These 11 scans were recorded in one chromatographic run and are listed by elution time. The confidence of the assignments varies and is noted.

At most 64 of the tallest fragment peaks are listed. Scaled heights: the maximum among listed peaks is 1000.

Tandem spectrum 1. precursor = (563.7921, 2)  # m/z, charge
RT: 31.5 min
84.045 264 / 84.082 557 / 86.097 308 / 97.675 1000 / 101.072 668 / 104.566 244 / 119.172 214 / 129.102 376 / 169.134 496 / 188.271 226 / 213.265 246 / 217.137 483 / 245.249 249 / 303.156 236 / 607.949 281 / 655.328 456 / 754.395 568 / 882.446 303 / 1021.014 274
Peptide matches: {"LMQVSAQHGR": "90%"}
Peak identities:
84.05: imm(Q-NH3)
86.10: imm(L/I)
101.07: imm(Q)
217.14: a2
655.33: y6
754.40: y7
882.45: y8

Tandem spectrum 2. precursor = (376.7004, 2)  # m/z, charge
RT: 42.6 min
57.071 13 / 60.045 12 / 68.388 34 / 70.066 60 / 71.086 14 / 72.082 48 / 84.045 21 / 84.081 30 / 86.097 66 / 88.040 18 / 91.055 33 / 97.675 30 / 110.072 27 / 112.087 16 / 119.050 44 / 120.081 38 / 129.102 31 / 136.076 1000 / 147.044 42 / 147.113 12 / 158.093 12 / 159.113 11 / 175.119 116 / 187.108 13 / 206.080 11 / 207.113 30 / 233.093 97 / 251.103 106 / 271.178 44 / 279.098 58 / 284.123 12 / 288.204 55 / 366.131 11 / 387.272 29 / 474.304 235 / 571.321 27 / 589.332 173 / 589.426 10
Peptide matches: {"YDGAAKK": "85%"}
Peak identities:
84.08: imm(K-NH3)
88.04: imm(D)
129.10: y1-H2O
136.08: imm(Y)
147.11: y1
251.10: a2
271.18: int AAK
279.10: b2
474.30: y5
571.32: y6-H2O
589.33: y6

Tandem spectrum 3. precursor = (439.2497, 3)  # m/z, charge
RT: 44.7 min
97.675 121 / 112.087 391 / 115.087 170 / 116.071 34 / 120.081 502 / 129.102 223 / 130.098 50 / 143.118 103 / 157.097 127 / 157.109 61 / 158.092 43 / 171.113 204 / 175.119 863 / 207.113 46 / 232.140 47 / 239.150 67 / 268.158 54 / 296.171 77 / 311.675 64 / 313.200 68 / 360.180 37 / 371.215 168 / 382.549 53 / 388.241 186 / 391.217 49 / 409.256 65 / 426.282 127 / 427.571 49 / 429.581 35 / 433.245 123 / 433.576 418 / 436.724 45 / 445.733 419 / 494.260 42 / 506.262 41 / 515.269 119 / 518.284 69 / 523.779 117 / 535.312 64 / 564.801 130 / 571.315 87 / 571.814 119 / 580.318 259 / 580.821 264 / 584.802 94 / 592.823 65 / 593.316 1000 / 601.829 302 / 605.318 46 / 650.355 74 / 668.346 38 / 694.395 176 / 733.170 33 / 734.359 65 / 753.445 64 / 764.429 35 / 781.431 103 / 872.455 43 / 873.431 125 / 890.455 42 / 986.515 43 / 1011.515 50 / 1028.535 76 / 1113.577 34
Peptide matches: {"LGVRPGNSFGRR": "99%"}
Peak identities:
112.09: imm(R-NH3)
120.08: imm(F)
129.10: int GV-CO
143.12: a2
157.10: int GV
157.11: y1-H2O
158.09: y1-NH3
171.11: b2
175.12: y1
268.16: y4 2+
311.68: y5 2+
313.20: int GVR
360.18: y6-NH3 2+
371.22: y3-NH3
382.55: y10 3+
388.24: y3
391.22: b8 2+
409.26: b4-NH3
426.28: b4
433.25: precursor-H2O 3+
433.58: precursor-NH3 3+
436.72: y8-H2O 2+
445.73: y8 2+
515.27: y9-NH3 2+
518.28: y4-NH3
523.78: y9 2+
535.31: y4
564.80: y10-NH3 2+
571.32: b11 2+
571.81: b11 2+ M+1
592.82: y11-H2O 2+
593.32: y11-NH3 2+
601.83: y11 2+
605.32: y5-NH3
694.40: b7
781.43: b8
872.46: y8-H2O
873.43: y8-NH3
890.46: y8

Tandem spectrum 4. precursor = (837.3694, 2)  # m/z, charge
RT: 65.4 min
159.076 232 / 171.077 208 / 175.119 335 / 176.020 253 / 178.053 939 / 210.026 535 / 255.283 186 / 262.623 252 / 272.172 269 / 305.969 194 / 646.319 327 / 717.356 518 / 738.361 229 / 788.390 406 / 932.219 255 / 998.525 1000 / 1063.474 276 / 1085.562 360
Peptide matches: {"ADDDGDSPLAASDTAPR": "90%"}
Peak identities:
159.08: a2
175.12: y1
272.17: y2
646.32: y6
717.36: y7
788.39: y8
998.53: y10
1085.56: y11

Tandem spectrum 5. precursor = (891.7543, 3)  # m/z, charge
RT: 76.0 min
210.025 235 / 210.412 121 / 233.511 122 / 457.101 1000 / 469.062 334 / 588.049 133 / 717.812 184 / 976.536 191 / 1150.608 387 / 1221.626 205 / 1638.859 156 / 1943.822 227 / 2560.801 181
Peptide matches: {"C[Carbamidomethyl]VRETSNSSAAMSAASSSSPASSLTVK": "60%"}
Peak identities:
717.81: b14-H2O 2+
976.54: y10
1150.61: y12
1221.63: y13

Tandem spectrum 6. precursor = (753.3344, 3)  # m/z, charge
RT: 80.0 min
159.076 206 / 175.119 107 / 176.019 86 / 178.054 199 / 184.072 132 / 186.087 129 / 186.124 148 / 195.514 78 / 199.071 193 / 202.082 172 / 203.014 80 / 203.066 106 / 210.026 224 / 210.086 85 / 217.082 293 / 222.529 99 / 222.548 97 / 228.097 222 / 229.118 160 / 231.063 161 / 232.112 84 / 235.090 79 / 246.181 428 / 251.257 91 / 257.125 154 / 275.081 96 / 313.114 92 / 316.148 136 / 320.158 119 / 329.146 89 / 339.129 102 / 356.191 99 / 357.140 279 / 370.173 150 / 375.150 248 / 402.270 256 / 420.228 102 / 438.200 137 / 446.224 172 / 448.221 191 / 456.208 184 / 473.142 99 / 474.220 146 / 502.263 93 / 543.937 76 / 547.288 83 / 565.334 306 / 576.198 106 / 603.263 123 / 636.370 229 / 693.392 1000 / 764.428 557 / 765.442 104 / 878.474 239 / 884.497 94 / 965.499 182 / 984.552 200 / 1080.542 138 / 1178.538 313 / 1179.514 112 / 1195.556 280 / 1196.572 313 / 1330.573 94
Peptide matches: {"GTSEVESNC[Carbamidomethyl]VDDSNAGAYGVVK": "99%"}
Peak identities:
159.08: b2
184.07: int SN-H2O
186.09: int NA
199.07: int SE-H2O
202.08: int SN
203.07: int DS
217.08: int SE
228.10: b3-H2O
229.12: int EV
231.06: int DD
246.18: y2
275.08: int NC[Carbamidomethyl]
316.15: int SEV
320.16: int YGV
357.14: b4-H2O
375.15: b4
402.27: y4
446.22: a5
456.21: b5-H2O
474.22: b5
565.33: y5
603.26: b6
636.37: y6
693.39: y7
764.43: y8
878.47: y9
965.50: y10
1080.54: y11
1178.54: y12-NH3
1195.56: y12

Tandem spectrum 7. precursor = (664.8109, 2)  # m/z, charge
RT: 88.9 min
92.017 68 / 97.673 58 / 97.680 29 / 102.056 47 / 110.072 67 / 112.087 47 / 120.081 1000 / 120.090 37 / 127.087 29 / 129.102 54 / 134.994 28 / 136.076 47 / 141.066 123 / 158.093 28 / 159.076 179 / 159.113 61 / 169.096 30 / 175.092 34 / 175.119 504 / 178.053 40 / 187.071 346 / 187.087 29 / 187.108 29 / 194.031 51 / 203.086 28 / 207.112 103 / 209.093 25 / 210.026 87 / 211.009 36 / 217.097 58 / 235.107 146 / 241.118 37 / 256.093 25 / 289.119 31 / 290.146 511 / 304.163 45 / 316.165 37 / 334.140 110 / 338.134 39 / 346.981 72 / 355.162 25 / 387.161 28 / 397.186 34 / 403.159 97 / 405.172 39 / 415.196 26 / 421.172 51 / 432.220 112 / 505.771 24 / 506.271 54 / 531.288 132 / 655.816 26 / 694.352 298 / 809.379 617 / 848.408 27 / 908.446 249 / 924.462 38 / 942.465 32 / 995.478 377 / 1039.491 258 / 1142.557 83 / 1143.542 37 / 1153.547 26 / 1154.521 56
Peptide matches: {"GEFSVDYVQER": "99%"}
Peak identities:
102.06: imm(E)
112.09: imm(R-NH3)
120.08: imm(F)
136.08: imm(Y)
158.09: y1-NH3
159.08: a2
159.11: int SV-CO
169.10: int SV-H2O
175.12: y1
187.07: b2
187.11: int SV
207.11: int FS-CO
217.10: int FS-H2O
235.11: int FS
304.16: y2
334.14: b3
403.16: b4-H2O
415.20: y3-NH3
421.17: b4
432.22: y3
531.29: y4
694.35: y5
809.38: y6
908.45: y7
995.48: y8
1142.56: y9

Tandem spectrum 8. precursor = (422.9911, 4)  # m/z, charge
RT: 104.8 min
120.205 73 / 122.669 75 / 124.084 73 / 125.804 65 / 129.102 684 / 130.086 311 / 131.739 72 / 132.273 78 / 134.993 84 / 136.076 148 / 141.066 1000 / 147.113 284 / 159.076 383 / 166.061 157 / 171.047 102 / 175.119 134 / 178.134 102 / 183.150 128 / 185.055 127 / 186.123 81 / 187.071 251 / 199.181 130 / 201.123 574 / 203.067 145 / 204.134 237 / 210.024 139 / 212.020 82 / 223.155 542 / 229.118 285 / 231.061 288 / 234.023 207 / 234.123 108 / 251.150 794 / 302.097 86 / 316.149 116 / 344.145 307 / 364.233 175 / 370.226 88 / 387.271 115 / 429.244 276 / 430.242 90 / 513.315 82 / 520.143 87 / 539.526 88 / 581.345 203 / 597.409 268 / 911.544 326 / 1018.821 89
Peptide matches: {"ADDLLHIVNRLPGAGK": "90%"}
Peak identities:
129.10: y1-H2O
130.09: y1-NH3
147.11: y1
159.08: a2
186.12: y2-H2O
187.07: b2
204.13: y2
302.10: b3
344.15: int DDL
364.23: int LLH
429.24: y5
581.35: y11 2+
911.54: y9

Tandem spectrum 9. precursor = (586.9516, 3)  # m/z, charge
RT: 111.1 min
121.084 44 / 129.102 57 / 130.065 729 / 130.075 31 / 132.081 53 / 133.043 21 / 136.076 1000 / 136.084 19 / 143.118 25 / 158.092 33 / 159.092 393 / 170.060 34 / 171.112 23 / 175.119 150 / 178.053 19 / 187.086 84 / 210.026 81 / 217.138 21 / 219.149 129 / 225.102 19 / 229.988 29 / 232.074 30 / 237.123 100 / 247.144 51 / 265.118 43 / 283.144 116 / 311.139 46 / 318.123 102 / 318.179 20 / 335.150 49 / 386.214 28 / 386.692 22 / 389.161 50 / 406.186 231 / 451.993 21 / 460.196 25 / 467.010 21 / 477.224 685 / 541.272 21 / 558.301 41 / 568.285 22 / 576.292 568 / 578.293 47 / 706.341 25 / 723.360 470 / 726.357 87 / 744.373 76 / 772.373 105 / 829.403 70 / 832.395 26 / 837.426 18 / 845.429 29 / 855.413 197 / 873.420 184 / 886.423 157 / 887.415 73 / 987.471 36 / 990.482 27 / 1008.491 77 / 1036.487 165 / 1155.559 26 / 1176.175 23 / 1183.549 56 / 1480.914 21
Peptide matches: {"QRETAWTYFVAAC[Carbamidomethyl]R": "99%"}
Peak identities:
133.04: imm(C(cam))
136.08: imm(Y)
143.12: int VA-CO
158.09: y1-NH3
159.09: imm(W)
171.11: int VA
175.12: y1
219.15: int FV-CO
232.07: int AC[Carbamidomethyl]
237.12: int TY-CO
247.14: int FV
265.12: int TY
283.14: int YF-CO
311.14: int YF
318.12: y2-NH3
318.18: int FVA
335.15: y2
386.21: a3
386.69: b6 2+
389.16: y3-NH3
406.19: y3
460.20: y4-NH3
477.22: y4
568.29: b5-H2O
576.29: y5
706.34: y6-NH3
723.36: y6
744.37: a6
772.37: b6
845.43: a7
855.41: b7-H2O
873.42: b7
886.42: y7
987.47: y8
1008.49: a8
1036.49: b8
1155.56: a9
1183.55: b9

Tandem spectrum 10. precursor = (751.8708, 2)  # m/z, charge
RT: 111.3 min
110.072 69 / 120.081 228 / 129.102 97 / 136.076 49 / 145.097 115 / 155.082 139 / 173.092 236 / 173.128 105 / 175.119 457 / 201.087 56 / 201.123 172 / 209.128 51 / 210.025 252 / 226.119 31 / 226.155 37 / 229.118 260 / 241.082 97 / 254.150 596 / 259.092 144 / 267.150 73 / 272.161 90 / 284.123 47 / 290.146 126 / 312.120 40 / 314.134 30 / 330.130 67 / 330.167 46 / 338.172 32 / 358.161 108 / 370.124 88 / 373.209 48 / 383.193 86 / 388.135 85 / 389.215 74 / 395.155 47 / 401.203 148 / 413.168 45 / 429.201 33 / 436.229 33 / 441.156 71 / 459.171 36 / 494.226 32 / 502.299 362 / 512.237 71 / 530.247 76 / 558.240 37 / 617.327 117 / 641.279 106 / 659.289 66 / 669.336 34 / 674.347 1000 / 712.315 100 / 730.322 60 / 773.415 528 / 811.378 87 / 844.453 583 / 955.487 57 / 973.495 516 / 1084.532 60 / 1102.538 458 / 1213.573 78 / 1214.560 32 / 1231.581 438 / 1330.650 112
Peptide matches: {"ATVEEEAVGDLVDR": "99%"}
Peak identities:
145.10: a2
155.08: b2-H2O
173.09: b2
173.13: int TV-CO
175.12: y1
201.09: int EA
201.12: int TV
229.12: int VE
241.08: int EE-H2O
254.15: b3-H2O
259.09: int EE
272.16: b3
290.15: y2
312.12: int EEA-H2O
330.13: int EEA
330.17: int TVE
358.16: int VEE
370.12: int EEE-H2O
373.21: a4
383.19: b4-H2O
388.14: int EEE
389.22: y3
401.20: b4
429.20: int EEAV
459.17: int EEEA
502.30: y4
512.24: b5-H2O
530.25: b5
617.33: y5
641.28: b6-H2O
659.29: b6
674.35: y6
712.32: b7-H2O
730.32: b7
773.42: y7
811.38: b8-H2O
844.45: y8
955.49: y9-H2O
973.50: y9
1084.53: y10-H2O
1102.54: y10
1214.56: y11-NH3
1231.58: y11
1330.65: y12

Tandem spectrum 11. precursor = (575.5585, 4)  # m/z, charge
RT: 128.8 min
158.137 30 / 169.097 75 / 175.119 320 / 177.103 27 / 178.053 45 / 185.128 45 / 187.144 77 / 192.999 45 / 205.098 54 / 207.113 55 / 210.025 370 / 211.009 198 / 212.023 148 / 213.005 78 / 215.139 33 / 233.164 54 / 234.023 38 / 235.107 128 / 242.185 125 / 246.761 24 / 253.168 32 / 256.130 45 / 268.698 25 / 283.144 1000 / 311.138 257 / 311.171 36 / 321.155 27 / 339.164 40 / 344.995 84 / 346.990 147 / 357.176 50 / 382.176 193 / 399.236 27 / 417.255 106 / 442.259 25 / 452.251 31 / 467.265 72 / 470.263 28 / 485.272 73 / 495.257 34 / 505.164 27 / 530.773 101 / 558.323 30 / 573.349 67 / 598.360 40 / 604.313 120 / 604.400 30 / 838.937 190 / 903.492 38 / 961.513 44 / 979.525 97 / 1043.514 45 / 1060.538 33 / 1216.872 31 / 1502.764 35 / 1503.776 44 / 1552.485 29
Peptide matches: {"FYAIKPASTIFGSDLDRLER": "90%"}
Peak identities:
169.10: int PA
175.12: y1
177.10: int FG-CO
185.13: int AI
187.14: int TI-CO
205.10: int FG
207.11: int YA-CO
215.14: int TI
235.11: int YA
242.19: int IK
256.13: int PAS
283.14: a2
311.14: b2
357.18: int PAST
382.18: b3
399.24: y3-H2O
467.27: a4
470.26: int PASTI
495.26: b4
530.77: y9 2+
573.35: y4
604.31: y10 2+
838.94: y15 2+
961.51: b9-H2O
979.53: b9
1043.51: y9-NH3
1060.54: y9

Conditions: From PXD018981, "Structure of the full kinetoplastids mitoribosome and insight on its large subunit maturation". Organisms in this study: Leishmania tarentolae and Trypanosoma cruzi cruzi. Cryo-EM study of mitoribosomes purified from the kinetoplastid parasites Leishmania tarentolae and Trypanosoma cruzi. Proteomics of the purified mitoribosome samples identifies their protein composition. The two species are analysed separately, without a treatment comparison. Peptides were produced with trypsin as the protease. MS2 spectra: HCD, acquired on Q Exactive.